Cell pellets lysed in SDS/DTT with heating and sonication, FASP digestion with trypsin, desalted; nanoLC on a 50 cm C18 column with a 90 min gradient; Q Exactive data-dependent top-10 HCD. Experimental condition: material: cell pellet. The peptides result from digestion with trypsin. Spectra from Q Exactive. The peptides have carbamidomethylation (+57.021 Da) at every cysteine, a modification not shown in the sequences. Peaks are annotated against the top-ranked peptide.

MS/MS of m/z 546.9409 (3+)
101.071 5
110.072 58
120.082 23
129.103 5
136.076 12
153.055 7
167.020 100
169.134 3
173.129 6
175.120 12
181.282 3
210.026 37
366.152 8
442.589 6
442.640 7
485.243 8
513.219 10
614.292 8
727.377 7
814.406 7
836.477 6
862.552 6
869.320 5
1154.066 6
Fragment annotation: {"imm Q": 101.071, "imm H": 110.072, "imm F": 120.082, "imm Y": 136.076, "b3": 366.152, "y3": 485.243, "b4": 513.219, "y4": 614.292, "y5": 727.377, "y6": 814.406}
Suggested sequence: NNHFIQASLEYRF (confidence 0.99)
Modifications: none
Chemical formula: C75H107N21O21
Precursor error: +3.6 ppm
Explained intensity: 41%
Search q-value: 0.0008